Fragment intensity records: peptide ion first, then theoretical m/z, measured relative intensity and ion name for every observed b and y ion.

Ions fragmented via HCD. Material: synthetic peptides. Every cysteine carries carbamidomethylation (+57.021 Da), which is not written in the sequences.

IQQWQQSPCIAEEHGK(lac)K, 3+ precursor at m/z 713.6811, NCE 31
147.113: 49 "y1"
242.150: 100 "b2"
347.229: 10 "y2"
370.208: 38 "b3"
404.250: 24 "y3"
435.719: 6 "y7^2"
541.309: 18 "y4"
556.288: 7 "b4"
620.803: 6 "y10^2"
684.346: 24 "b5"
728.348: 10 "y12^2"
799.394: 24 "y6"
870.432: 46 "y7"
899.437: 1 "b7"
983.516: 19 "y8"
1156.520: 3 "b9"
1240.599: 1 "y10"
1269.604: 3 "b10"

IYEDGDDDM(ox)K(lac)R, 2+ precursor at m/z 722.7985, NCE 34
175.119: 66 "y1"
277.155: 73 "b2"
375.235: 17 "y2"
406.197: 7 "b3"
522.270: 33 "y3"
637.297: 31 "y4"
752.324: 43 "y5"
867.351: 13 "y6"
924.373: 76 "y7"
1039.400: 99 "y8"
1168.442: 100 "y9"
1331.506: 32 "y10"

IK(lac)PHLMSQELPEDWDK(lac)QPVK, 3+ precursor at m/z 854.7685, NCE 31
147.113: 64 "y1"
236.150: 6 "y4^2"
246.181: 2 "y2"
274.663: 2 "b4^2"
314.207: 19 "b2"
331.205: 2 "b5^2"
343.234: 52 "y3"
471.293: 6 "y4"
504.271: 15 "b8^2"
548.319: 2 "b4"
568.792: 9 "b9^2"
625.334: 1 "b10^2"
657.322: 46 "y10^2"
661.403: 23 "b5"
671.409: 13 "y5"
786.436: 18 "y6"
792.444: 17 "b6"
879.476: 11 "b7"
972.515: 13 "y7"
1007.534: 7 "b8"
1076.523: 2 "y17^2"
1087.542: 29 "y8"
1125.049: 3 "y18^2"
1136.577: 100 "b9"
1216.584: 10 "y9"
1249.661: 21 "b10"
1313.637: 60 "y10"

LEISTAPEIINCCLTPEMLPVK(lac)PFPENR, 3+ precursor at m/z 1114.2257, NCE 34
175.119: 7 "y1"
243.134: 16 "b2"
289.162: 8 "y2"
356.218: 3 "b3"
480.251: 5 "y7^2"
515.257: 17 "y4"
578.311: 6 "y9^2"
615.335: 6 "b6"
662.326: 3 "y5"
712.388: 2 "b7"
759.378: 65 "y6"
813.421: 1 "y13^2"
841.430: 3 "b8"
954.514: 3 "b9"
959.495: 14 "y7"
1058.563: 5 "y8"
1155.616: 100 "y9"
1268.700: 12 "y10"
1399.740: 7 "y11"
1528.783: 2 "y12"
1625.836: 33 "y13"
1726.883: 4 "y14"
1812.887: 2 "b16"
1839.967: 2 "y15"

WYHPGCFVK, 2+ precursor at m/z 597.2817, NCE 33
147.113: 18 "y1"
246.181: 5 "y2"
350.150: 2 "b2"
354.181: 4 "y6^2"
393.250: 4 "y3"
422.710: 21 "y7^2"
474.695: 2 "b7^2"
487.209: 34 "b3"
504.242: 3 "y8^2"
553.280: 5 "y4"
610.302: 16 "y5"
641.283: 2 "b5"
707.354: 100 "y6"
801.314: 4 "b6"
844.413: 19 "y7"
948.382: 6 "b7"
1007.477: 5 "y8"
1047.451: 2 "b8"

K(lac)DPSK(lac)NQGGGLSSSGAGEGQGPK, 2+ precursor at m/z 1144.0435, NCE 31
244.166: 9 "y2"
301.187: 17 "y3"
316.150: 20 "b2"
413.203: 6 "b3"
429.246: 3 "y4"
486.267: 20 "y5"
500.235: 10 "b4"
615.310: 8 "y6"
672.331: 15 "y7"
673.321: 8 "y16^2"
700.351: 17 "b5"
743.368: 2 "y8"
800.390: 6 "y9"
814.394: 4 "b6"
887.422: 16 "y10"
894.430: 5 "y19^2"
929.924: 10 "b19^2"
937.946: 4 "y20^2"
942.453: 7 "b7"
974.454: 8 "y11"
986.472: 100 "y21^2"
999.474: 5 "b8"
1043.985: 2 "y22^2"
1061.486: 36 "y12"
1174.570: 8 "y13"
1226.601: 7 "b11"
1231.591: 18 "y14"
1288.613: 13 "y15"
1313.633: 4 "b12"
1345.634: 31 "y16"
1473.693: 14 "y17"
1487.697: 2 "b14"
1587.736: 44 "y18"
1615.756: 4 "b16"
1787.852: 4 "y19"
1971.937: 2 "y21"
1986.900: 5 "b20"